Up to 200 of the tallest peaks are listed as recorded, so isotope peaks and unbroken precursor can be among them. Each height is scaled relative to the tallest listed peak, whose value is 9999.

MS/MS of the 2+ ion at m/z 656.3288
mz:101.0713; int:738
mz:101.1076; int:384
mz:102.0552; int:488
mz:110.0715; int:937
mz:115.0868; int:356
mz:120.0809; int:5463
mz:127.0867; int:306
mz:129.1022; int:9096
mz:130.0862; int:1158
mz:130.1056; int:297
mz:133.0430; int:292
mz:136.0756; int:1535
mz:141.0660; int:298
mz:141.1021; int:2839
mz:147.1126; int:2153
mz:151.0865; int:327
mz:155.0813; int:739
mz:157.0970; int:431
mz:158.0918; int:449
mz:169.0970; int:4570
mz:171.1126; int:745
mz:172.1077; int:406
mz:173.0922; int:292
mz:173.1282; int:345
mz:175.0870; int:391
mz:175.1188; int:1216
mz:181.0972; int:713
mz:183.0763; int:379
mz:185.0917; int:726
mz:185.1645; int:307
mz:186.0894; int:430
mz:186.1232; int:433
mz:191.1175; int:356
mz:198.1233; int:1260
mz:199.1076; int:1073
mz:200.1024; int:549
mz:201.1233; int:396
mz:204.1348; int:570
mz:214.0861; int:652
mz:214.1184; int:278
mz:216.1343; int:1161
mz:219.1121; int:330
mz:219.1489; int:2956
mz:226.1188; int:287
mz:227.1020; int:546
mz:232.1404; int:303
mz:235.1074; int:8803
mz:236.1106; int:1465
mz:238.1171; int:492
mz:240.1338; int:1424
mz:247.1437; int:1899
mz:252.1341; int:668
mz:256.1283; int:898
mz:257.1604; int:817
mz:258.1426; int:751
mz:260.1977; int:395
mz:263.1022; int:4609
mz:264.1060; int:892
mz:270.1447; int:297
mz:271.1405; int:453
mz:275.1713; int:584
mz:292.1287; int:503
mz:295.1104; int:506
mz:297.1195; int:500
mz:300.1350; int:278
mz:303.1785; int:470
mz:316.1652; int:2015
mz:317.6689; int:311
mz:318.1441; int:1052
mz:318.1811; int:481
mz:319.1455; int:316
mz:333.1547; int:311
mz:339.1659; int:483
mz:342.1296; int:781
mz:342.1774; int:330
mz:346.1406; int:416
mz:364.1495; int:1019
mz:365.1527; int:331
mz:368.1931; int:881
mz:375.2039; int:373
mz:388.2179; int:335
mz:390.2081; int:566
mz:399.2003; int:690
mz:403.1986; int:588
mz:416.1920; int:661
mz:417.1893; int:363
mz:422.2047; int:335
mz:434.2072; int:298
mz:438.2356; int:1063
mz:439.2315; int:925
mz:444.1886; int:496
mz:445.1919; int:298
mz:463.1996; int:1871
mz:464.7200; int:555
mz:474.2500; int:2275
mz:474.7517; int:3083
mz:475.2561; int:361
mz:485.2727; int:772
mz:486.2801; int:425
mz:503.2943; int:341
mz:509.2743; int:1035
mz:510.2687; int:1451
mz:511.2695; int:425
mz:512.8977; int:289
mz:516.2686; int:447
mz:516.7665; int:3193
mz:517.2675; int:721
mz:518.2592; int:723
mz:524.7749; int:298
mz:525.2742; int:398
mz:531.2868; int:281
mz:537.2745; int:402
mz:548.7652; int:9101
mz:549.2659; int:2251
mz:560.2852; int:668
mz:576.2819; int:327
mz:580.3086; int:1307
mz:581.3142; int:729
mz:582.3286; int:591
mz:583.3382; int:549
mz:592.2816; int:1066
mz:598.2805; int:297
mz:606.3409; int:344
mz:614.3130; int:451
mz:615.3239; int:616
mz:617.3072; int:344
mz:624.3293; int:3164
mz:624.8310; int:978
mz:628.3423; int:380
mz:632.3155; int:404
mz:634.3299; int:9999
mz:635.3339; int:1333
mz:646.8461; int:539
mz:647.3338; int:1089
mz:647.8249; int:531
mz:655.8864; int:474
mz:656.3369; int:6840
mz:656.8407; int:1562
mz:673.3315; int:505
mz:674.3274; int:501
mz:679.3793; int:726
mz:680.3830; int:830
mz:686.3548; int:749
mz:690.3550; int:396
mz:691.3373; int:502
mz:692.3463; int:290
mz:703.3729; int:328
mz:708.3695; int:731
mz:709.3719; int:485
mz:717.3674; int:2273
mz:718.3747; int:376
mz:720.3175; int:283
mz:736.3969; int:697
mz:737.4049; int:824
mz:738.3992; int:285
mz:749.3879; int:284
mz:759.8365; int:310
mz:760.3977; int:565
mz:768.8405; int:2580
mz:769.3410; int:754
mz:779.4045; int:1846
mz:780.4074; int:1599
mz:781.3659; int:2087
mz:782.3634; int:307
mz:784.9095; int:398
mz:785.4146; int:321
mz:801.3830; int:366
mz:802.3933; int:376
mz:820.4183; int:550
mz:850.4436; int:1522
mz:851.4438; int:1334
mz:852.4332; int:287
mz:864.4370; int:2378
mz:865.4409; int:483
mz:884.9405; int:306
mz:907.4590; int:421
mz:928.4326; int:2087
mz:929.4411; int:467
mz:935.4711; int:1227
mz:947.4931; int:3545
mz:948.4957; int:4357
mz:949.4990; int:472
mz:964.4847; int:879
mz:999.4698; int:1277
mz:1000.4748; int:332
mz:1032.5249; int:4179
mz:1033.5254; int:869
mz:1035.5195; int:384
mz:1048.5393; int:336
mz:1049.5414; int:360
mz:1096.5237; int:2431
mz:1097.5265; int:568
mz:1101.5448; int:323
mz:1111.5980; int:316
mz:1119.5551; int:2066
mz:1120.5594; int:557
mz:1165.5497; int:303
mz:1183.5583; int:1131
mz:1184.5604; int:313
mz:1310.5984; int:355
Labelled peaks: a1 at 101.1076; imm. F at 120.0809; y1-NH3 at 158.0918; y1 at 175.1188; b2-H2O at 198.1233; b2-NH3 at 199.1076; b2 at 216.1343; y2 at 232.1404; SPA-H2O internal at 238.1171; SPA internal at 256.1283; y3 at 303.1785; PAF internal at 316.1652; y6++ at 317.6689; y4 at 390.2081; SPAF internal at 403.1986; PAFM(+15.99) internal at 463.1996; y8++ at 464.7200; a5 at 503.2943; y10-CH4SO++ at 516.7665; y10-CH4SO++ isotope at 517.2675; b5 at 531.2868; y5 at 537.2745; y10++ at 548.7652; y10++ isotope at 549.2659; y11-CH4SO++ at 560.2852; y11++ at 592.2816; y6-NH3 at 617.3072; p-CH4SO++ at 624.3293; p-CH4SO++ isotope at 624.8310; y6 at 634.3299; y6 isotope at 635.3339; y7-CH4SO at 717.3674; y7-CH4SO isotope at 718.3747; y7 at 781.3659; y7 isotope at 782.3634; y8-CH4SO at 864.4370; y8-CH4SO isotope at 865.4409; y8 at 928.4326; y8 isotope at 929.4411; y9-CH4SO at 935.4711; y9 at 999.4698; y9 isotope at 1000.4748; y10-CH4SO at 1032.5249; y10-CH4SO isotope at 1033.5254; y10 at 1096.5237; y10 isotope at 1097.5265; y11-CH4SO at 1119.5551; y11-CH4SO isotope at 1120.5594; y11-H2O at 1165.5497; y11 at 1183.5583; y11 isotope at 1184.5604
Likeliest peptide: KSPAFM(+15.99)PFSAGR
Conf.: 99%
PTMs: oxidation on M6
Molecular formula: C59H90N16O16S
Bonds covered: 11 of 11
Precursor neutral mass: 1310.643 Da

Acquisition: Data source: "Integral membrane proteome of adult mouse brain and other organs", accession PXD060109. This sample is of Mus musculus origin. The digesting enzyme was trypsin.